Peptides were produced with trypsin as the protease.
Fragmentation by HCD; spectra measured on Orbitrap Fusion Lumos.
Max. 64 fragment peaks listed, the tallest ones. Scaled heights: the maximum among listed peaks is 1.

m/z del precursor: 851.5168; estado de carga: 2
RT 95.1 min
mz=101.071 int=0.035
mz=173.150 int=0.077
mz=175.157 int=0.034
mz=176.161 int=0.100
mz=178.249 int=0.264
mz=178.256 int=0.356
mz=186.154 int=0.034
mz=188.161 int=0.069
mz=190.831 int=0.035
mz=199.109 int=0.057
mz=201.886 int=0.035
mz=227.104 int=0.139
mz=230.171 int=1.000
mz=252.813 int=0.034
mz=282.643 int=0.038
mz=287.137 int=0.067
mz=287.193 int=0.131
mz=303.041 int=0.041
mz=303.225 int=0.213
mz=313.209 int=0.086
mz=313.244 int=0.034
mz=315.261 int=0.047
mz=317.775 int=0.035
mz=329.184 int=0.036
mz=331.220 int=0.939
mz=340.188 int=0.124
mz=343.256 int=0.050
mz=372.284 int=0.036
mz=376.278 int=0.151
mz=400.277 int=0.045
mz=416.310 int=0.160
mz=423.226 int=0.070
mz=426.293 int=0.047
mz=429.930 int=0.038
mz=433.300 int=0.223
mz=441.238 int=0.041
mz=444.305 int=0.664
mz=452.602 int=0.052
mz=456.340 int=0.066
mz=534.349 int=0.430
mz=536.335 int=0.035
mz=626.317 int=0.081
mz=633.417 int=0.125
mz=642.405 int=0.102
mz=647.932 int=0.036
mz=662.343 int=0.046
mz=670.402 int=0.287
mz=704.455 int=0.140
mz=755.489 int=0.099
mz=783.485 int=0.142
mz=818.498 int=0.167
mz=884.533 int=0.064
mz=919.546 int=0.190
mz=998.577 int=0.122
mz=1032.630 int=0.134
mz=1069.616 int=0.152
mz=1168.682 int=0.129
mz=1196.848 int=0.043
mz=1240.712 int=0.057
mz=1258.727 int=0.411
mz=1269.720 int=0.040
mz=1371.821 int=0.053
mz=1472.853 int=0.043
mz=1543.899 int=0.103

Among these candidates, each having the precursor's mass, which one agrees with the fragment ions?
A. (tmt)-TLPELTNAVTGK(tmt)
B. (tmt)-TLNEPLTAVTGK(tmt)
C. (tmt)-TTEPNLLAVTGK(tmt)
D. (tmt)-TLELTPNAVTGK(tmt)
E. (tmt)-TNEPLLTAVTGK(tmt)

(tmt)-TLPELTNAVTGK(tmt), option A.

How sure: 0.99
Annotation:
* 199.109 = int. PE-CO
* 227.104 = int. PE
* 230.171 = cleaved tag
* 287.137 = int. TNA
* 303.225 = a1+
* 329.184 = int. LTN
* 331.220 = b1+
* 340.188 = int. LPE
* 376.278 = y1+
* 416.310 = a2+
* 426.293 = b2-H2O+
* 433.300 = y2+
* 441.238 = int. PELT
* 444.305 = b2+
* 534.349 = y3+
* 626.317 = int. PELTNA
* 633.417 = y4+
* 642.405 = a4+
* 670.402 = b4+
* 704.455 = y5+
* 755.489 = a5+
* 783.485 = b5+
* 818.498 = y6+
* 884.533 = b6+
* 919.546 = y7+
* 998.577 = b7+
* 1032.630 = y8+
* 1069.616 = b8+
* 1168.682 = b9+
* 1240.712 = y10-H2O+
* 1258.727 = y10+
* 1371.821 = y11+